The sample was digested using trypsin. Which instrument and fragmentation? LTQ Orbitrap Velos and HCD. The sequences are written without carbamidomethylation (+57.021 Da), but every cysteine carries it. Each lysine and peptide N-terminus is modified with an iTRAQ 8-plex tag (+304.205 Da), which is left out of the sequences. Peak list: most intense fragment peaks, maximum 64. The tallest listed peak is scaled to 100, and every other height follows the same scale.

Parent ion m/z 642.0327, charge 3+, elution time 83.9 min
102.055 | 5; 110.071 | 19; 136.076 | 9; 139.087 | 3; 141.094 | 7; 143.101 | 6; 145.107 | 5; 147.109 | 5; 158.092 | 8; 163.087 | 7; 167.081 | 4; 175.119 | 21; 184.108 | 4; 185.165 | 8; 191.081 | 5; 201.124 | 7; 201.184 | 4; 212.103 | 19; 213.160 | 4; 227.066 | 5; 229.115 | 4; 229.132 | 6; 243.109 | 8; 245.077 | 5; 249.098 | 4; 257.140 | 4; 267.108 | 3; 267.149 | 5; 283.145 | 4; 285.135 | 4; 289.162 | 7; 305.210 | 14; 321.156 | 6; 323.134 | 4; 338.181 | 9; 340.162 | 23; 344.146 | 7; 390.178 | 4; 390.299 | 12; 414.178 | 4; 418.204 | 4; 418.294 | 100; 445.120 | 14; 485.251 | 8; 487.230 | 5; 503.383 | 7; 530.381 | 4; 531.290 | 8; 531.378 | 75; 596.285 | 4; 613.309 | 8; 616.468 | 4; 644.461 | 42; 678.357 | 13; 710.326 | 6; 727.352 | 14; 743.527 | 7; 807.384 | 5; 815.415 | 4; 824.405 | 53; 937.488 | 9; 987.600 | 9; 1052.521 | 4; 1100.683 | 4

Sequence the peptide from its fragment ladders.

A neutral mass of 1923.076 Da follows from the precursor at m/z 642.0327 with charge 3+.

Beginning at water plus a proton (19.018), read the y ions from the C-terminus:
y1 175.119: +156.101 = R
y2 338.181: +163.062 = Y
y3 485.251: +147.070 = F
y4 613.309: +128.058 = Q
y5 727.352: +114.043 = N
y6 824.405: +97.053 = P
y7 937.488: +113.083 = L/I
y8 1052.521: +115.033 = D
MH+ - last y ion: 871.56 = residues left unassigned

b series read N-terminus first; origin at a proton (1.007):
b1 418.294: +417.287 = L/I with the terminal +304.21
b2 531.378: +113.084 = L/I
b3 644.461: +113.083 = L/I
b4 743.527: +99.066 = V
b6 987.600: +244.073 = a gap that fits D + E, or M(+15.99) + P (order open)
b7 1100.683: +113.083 = L/I

Between the cleavages of b 743.527 and y 1052.521, by the precursor mass: 129.04 = E

Match = IILVEDLPNQFYR, mass (calc.) = 1923.077 Da. The mass differences alone cannot distinguish L from I.

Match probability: 99%
Assignments:
y1 +R	175.119
y2 +Y	338.181
y3 +F	485.251
y4 +Q	613.309
y5 +N	727.352
y6 +P	824.405
y7 +L	937.488
y8 +D	1052.521
b1 +I	418.294
b2 +I	531.378
b3 +L	644.461
b4 +V	743.527
b6 +ED	987.600
b7 +L	1100.683
y1-NH3	158.092
y2-NH3	321.156
y4-NH3	596.285
y5-NH3	710.326
y6-NH3	807.384
a1	390.299
a2	503.383
a3	616.468
int. PN-CO	184.108
int. LV-CO	185.165
int. VE-CO	201.124
int. PN	212.103
int. LV	213.160
int. ED-H2O	227.066
int. VE	229.115
int. NQ	243.109
int. ED	245.077
int. PNQ	340.162
int. VED	344.146
int. NQF	390.178
int. PNQF	487.230
immonium E	102.055
immonium Y	136.076
cleaved tag	305.210